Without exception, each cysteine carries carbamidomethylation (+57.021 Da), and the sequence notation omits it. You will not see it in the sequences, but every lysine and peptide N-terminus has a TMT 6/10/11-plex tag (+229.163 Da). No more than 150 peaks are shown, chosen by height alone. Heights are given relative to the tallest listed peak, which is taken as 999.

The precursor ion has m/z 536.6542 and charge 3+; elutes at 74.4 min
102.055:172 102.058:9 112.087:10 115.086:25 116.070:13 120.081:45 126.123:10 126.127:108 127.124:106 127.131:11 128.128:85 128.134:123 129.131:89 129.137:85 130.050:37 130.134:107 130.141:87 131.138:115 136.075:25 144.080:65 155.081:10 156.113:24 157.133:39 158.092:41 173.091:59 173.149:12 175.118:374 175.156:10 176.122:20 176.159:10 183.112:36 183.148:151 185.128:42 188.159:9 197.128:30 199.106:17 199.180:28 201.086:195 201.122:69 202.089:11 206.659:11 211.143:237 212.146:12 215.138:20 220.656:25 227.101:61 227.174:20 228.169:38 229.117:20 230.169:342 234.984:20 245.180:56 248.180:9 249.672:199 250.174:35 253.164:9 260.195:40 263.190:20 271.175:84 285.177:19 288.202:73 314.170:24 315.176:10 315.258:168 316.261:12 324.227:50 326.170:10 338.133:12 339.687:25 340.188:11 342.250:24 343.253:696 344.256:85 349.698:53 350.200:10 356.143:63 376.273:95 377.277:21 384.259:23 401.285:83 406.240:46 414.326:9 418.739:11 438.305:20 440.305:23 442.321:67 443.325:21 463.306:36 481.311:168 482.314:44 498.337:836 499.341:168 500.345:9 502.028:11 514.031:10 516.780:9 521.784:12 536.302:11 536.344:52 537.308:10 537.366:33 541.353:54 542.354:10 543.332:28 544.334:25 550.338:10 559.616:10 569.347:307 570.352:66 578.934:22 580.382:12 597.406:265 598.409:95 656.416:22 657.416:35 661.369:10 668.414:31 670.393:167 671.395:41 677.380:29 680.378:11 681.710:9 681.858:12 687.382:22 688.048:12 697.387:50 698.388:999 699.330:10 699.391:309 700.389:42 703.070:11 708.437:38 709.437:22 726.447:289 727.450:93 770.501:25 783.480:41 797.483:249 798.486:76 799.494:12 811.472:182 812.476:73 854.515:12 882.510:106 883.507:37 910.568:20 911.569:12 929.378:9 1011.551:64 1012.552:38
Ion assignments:
175.12 → y(1) +R
288.20 → y(2) +I
401.29 → y(3) +L
498.34 → y(4) +P
249.67 → y(4)(2+)
597.41 → y(5) +V
726.45 → y(6) +E
797.48 → y(7) +A
910.57 → y(8) +L
343.25 → b(1) +L
440.31 → b(2) +P
569.35 → b(3) +E
698.39 → b(4) +E
811.47 → b(5) +L
882.51 → b(6) +A
1011.55 → b(7) +E
158.09 → y(1)-NH3
271.18 → y(2)-NH3
384.26 → y(3)-NH3
481.31 → y(4)-NH3
580.38 → y(5)-NH3
708.44 → y(6)-H2O
680.38 → b(4)-H2O
315.26 → a(1)
541.35 → a(3)
670.39 → a(4)
783.48 → a(5)
854.52 → a(6)
157.13 → internal-LA-CO
173.09 → internal-AE-CO
183.15 → internal-PL-CO
185.13 → internal-LA
197.13 → internal-VP
199.11 → internal-PE-CO
199.18 → internal-LI-CO
201.09 → internal-AE
201.12 → internal-EV-CO
211.14 → internal-PL
227.10 → internal-PE
227.17 → internal-LI
229.12 → internal-EV
314.17 → internal-ELA
324.23 → internal-PLI
326.17 → internal-EVP
338.13 → internal-PEE-H2O
356.14 → internal-PEE
102.06 → imm(E)
112.09 → imm(R-NH3)
230.17 → tag ion
126.12 → reporter
126.13 → reporter
127.12 → reporter
127.13 → reporter
128.13 → reporter
128.13 → reporter
129.13 → reporter
129.14 → reporter
130.13 → reporter
130.14 → reporter
131.14 → reporter
176.12 → y(1) 13C
202.09 → internal-AE 13C
212.15 → internal-PL 13C
250.17 → y(4)(2+) 13C
315.18 → internal-ELA 13C
316.26 → a(1) 13C
344.26 → b(1) 13C
482.31 → y(4)-NH3 13C
499.34 → y(4) 13C
500.35 → y(4) 13C2
542.35 → a(3) 13C
570.35 → b(3) 13C
598.41 → y(5) 13C
671.40 → a(4) 13C
699.39 → b(4) 13C
700.39 → b(4) 13C2
709.44 → y(6)-H2O 13C
727.45 → y(6) 13C
798.49 → y(7) 13C
799.49 → y(7) 13C2
812.48 → b(5) 13C
883.51 → b(6) 13C
911.57 → y(8) 13C
1012.55 → b(7) 13C
Possible sequences:
- LPEELAEVPLIR | 99%
Mods: only the fixed ones
Elemental formula: C71[13C]4H127N16[15N]O21
Theoretical neutral mass: 1606.9497 Da
Share of listed intensity explained: 86%
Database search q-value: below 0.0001
Organism: Mus musculus
Measured neutral mass: 1606.941 Da
Stretches of unproven order: none

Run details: Sample source (organism): Mus musculus. Sample conditions: material: CD4+ T cell blasts; extract: streptavidin affinity purification; mixed: p110δ-AviTag vs control pull-down, unstimulated vs TCR-stimulated. enzyme=trypsin. How were the spectra acquired? On Q Exactive Plus, using HCD.